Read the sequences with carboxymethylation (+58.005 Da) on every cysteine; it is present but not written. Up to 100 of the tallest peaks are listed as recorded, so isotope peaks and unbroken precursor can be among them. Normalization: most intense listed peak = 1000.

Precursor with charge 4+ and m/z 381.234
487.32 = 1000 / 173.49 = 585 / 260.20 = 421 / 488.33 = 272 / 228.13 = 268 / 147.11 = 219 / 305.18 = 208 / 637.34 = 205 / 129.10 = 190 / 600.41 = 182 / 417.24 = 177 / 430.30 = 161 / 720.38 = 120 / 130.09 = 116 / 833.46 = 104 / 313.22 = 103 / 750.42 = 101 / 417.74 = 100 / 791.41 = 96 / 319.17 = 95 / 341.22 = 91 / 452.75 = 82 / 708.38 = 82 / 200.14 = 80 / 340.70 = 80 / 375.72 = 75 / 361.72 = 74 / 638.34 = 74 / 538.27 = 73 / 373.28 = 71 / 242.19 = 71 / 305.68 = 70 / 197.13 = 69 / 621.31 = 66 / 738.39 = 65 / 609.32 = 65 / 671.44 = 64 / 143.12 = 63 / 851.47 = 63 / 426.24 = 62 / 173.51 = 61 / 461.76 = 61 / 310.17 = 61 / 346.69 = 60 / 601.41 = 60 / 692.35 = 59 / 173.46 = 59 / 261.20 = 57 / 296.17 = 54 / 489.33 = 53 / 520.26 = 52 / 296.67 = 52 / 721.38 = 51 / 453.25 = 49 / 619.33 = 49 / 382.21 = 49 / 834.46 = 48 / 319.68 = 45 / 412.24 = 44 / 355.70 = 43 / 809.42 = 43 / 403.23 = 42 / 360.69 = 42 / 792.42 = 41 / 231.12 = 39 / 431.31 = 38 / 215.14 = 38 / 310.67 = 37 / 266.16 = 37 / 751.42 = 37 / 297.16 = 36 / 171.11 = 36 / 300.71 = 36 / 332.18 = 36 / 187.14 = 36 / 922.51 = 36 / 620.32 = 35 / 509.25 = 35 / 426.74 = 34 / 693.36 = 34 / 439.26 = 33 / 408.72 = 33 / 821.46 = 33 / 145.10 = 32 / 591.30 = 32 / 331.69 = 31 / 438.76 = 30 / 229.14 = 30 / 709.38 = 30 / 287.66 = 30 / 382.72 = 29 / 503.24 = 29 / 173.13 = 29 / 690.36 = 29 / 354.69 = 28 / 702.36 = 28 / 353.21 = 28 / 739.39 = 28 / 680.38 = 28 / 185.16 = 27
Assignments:
y1 +K 147.11
y2 +L 260.20
y3 +I 373.28
y3^2 187.14
y4 +G 430.30
y5 +G 487.32
y6 +L 600.41
y6^2 300.71
y7 +A 671.44
b2 +KH 266.16
b5 +GNT 538.27
b6 +V 637.34
b6^2 319.17
b7 +L 750.42
b7^2 375.72
b8 +T 851.47
b8^2 426.24
b9 +A 922.51
b9^2 461.76
y1-H2O 129.10
y1-NH3 130.09
y2-H2O 242.19
b5-H2O 520.26
b6-H2O 619.33
b6-H2O^2 310.17
b8-H2O 833.46
b8-H2O^2 417.24
b9-H2O^2 452.75
int LG-CO 143.12
int LG 171.11
int LT-H2O 197.13
int LT 215.14
int LGG 228.13
int LGGI 341.22
int LGG 13C 229.14
y2 13C 261.20
b6^2 13C 319.68
b8-H2O^2 13C 417.74
b8^2 13C 426.74
y4 13C 431.31
b9-H2O^2 13C 453.25
y5 13C 488.33
y5 13C2 489.33
y6 13C 601.41
b6 13C 638.34
b7 13C 751.42
b8-H2O 13C 834.46
Likeliest peptide: KHGNTVLTALGGILK (prob. 99%)
Elemental formula: C68H120N20O19
Monoisotopic mass: 1520.9039 Da
Bonds covered: 11 of 14
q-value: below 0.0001
Observed mass: 1520.907 Da
Order not fixed by the main ion series: K1-H2, G3-T5

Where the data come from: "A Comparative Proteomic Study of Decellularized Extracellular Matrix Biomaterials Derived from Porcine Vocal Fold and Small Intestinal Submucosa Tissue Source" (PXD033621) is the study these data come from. The sample is from Sus scrofa. The sample: material: vocal fold; treatment: native (not decellularized). Digested with trypsin. Instrument for these spectra: Orbitrap Fusion.